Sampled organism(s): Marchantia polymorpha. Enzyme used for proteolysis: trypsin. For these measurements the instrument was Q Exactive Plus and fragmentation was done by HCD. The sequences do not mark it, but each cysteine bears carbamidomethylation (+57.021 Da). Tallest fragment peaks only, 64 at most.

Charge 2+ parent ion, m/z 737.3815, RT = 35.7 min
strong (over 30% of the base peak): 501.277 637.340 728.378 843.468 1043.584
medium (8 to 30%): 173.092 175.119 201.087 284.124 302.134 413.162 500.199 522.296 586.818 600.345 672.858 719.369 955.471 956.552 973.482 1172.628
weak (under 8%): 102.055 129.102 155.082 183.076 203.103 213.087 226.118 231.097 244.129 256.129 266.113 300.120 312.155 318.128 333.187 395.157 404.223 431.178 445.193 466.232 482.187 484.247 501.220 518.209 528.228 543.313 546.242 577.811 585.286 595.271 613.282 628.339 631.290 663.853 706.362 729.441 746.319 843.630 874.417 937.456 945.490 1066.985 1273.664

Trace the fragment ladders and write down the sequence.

The precursor at m/z 737.3815, charge 2+, has a neutral mass of 1472.748 Da.

We read the y series from the C-terminus, starting from water plus a proton (19.018):
y1 175.119: +156.101 = R
y3 333.187: +158.068 = possibly A + S, or G + T (order not shown)
y4 404.223: +71.036 = A
y5 501.277: +97.054 = P
y6 600.345: +99.068 = V
y8 843.468: +243.123 = possibly D + K, or R + S (order not shown)
y9 956.552: +113.084 = L/I
y10 1043.584: +87.032 = S
y11 1172.628: +129.044 = E
y12 1273.664: +101.036 = T
Last y ion to whole peptide (MH+): 200.09 = possibly A + E (order not shown)

b ladder, read from the N-terminal end, beginning with a proton (1.007):
b2 201.087: +200.080 = possibly A + E (order not shown)
b3 302.134: +101.047 = T
b4 431.178: +129.044 = E
b5 518.209: +87.031 = S
b6 631.290: +113.081 = L/I
b7 746.319: +115.029 = D
b8 874.417: +128.098 = K
b9 973.482: +99.065 = V

Together the steps give [gap 200.080]TESLDKVPA[gap 158.068]R, with each open stretch written as its mass. Mass does not tell L from I, so L stands for either.

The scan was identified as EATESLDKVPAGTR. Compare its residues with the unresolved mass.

EA weighs 200.080, for the gap of 200.080.
GT weighs 158.069, for the gap of 158.068.
The peptide's calculated mass is 1472.747 Da.

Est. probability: 99%
Peak identities:
- 102.055: a_1
- 173.092: a_2
- 175.119: y_1
- 183.076: b_2-18
- 201.087: b_2
- 203.103: int TE-28
- 213.087: int TE-18
- 226.118: int PAG
- 231.097: int TE
- 244.129: int DK
- 284.124: b_3-18
- 300.120: int TES-18
- 302.134: b_3
- 318.128: int TES
- 333.187: y_3
- 404.223: y_4
- 413.162: b_4-18
- 431.178: b_4
- 445.193: int ESLD
- 484.247: y_5-17
- 500.199: b_5-18
- 501.277: y_5
- 518.209: b_5
- 522.296: y_10^2
- 577.811: y_11-18^2
- 586.818: y_11^2
- 600.345: y_6
- 613.282: b_6-18
- 628.339: y_12-18^2
- 631.290: b_6
- 637.340: y_12^2
- 663.853: y_13-18^2
- 672.858: y_13^2
- 728.378: parent-18^2
- 746.319: b_7
- 843.468: y_8
- 874.417: b_8
- 945.490: a_9
- 955.471: b_9-18
- 956.552: y_9
- 973.482: b_9
- 1043.584: y_10
- 1172.628: y_11
- 1273.664: y_12